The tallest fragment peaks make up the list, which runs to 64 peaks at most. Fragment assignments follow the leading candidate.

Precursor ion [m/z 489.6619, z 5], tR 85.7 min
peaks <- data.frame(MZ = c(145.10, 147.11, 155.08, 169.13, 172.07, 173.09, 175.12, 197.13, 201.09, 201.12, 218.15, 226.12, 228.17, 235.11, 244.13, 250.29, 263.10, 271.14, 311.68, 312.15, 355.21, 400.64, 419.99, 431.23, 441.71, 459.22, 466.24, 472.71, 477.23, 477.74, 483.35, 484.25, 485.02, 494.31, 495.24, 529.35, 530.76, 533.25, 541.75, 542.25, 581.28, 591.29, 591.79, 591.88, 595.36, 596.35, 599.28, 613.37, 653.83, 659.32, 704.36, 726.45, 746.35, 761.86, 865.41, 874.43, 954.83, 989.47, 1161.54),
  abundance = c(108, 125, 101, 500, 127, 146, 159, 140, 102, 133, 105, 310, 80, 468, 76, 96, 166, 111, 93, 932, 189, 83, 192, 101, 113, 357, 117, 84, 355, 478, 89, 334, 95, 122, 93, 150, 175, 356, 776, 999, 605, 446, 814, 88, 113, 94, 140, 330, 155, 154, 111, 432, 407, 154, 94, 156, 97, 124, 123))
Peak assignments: 147.11 -> y1 | 172.07 -> b2 | 201.12 -> y2-NH3 | 218.15 -> y2 | 271.14 -> b3 | 312.15 -> int PVD | 355.21 -> y3 | 459.22 -> int PVDF | 466.24 -> y4-H2O | 484.25 -> y4 | 494.31 -> b5-H2O | 495.24 -> y8++ | 530.76 -> y9++ | 581.28 -> y10++ | 595.36 -> b6-H2O | 596.35 -> b6-NH3 | 599.28 -> y5 | 613.37 -> b6 | 704.36 -> y12++ | 726.45 -> b7 | 746.35 -> y6 | 761.86 -> y13++ | 874.43 -> y7 | 989.47 -> y8 | 1161.54 -> y10
Proposed peptides:
1. NGVKITLPVDFVTADKFDEHAK: 99%
Formula: C111H174N28O34 | Theoretical neutral mass: 2443.2747 Da | Precursor mass error: -0.7 ppm | Explained intensity: 41% | Backbone bonds with an ion: 16 of 21 | Residues the ladder does not order: N1-G2, K4-T6, P8-V9, F11-V12

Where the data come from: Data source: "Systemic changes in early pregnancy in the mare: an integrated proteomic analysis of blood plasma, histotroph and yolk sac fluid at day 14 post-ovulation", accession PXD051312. Species: Equus caballus. Plasma lysed in Na2CO3 with inhibitors, sonicated, urea/thiourea denatured, reduced (DTT), alkylated (iodoacetamide), Lys-C/trypsin digested, lipids precipitated with formic acid, desalted; processed in batches of 12; LC-MS/MS on Orbitrap (Exactive Plus / Exploris 480). Protease used: trypsin. Fragmentation mode: HCD.